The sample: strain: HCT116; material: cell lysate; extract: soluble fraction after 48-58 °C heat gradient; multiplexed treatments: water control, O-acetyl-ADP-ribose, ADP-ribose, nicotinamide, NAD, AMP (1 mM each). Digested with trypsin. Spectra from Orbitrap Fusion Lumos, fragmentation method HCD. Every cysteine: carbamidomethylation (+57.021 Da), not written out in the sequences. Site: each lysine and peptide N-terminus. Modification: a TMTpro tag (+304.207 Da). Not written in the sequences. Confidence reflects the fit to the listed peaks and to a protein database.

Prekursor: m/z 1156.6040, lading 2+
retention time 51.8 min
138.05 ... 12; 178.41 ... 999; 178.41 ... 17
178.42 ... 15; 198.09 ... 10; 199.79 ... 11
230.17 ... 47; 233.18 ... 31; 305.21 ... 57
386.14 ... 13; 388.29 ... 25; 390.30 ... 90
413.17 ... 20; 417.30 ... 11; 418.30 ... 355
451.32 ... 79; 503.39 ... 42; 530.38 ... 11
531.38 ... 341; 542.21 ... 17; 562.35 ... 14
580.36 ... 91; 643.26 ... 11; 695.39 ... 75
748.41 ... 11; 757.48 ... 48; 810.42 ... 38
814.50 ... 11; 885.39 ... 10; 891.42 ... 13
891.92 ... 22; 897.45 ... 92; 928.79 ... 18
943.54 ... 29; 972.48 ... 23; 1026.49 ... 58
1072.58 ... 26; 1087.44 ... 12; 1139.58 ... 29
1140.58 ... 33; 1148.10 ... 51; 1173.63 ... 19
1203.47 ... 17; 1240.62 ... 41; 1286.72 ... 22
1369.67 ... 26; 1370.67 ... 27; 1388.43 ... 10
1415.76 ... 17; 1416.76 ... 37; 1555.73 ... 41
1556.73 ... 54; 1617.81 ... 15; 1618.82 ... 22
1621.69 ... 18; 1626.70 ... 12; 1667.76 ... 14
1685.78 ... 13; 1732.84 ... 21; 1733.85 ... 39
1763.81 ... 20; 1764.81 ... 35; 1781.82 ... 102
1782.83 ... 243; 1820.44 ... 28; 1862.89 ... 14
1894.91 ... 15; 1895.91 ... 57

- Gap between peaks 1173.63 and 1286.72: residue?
  The spacing of 113.09 matches leucine or isoleucine (L/I), whose residue mass is 113.08.

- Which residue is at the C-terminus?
  Lysine, i.e. K.

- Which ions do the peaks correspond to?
  cleaved tag (305.21) | a(1) (390.30) | internal-PEGE (413.17) | b(1) (418.30) | y(1) (451.32) | a(2) (503.39) | b(2) (531.38) | internal-PEGEE (542.21) | y(2)-H2O (562.35) | y(2) (580.36) | internal-PEGEET (643.26) | y(3) (695.39) | b(4) (757.48) | y(4) (810.42) | b(5) (814.50) | y(13)++ (891.42) | y(13)++ isotope (891.92) | y(5) (897.45) | b(6) (943.54) | y(6) (1026.49) | b(7) (1072.58) | y(7) (1139.58) | y(7) isotope (1140.58) | p-NH3++ (1148.10) | b(8) (1173.63) | y(8) (1240.62) | b(9) (1286.72) | y(9) (1369.67) | y(9) isotope (1370.67) | b(10) (1415.76) | y(11) (1555.73) | y(11) isotope (1556.73) | b(12) (1617.81) | b(12) isotope (1618.82) | b(13) (1732.84) | b(13) isotope (1733.85) | y(13)-H2O (1763.81) | y(13)-NH3 (1764.81) | y(13) (1781.82) | y(14) (1894.91)

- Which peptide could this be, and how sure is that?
  1. LLPEGEETLESDDEK: 99%

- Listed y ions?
  y1, y2, y3, y4, y5, y6, y7, y8, y9, y11, y13 and y14.

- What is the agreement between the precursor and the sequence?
  Referenced to the computed m/z of 1156.6037, the error is +0.3 ppm.

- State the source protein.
  UPF0690 protein C1orf52 (C1orf52, Q8N6N3), residues 148 to 162.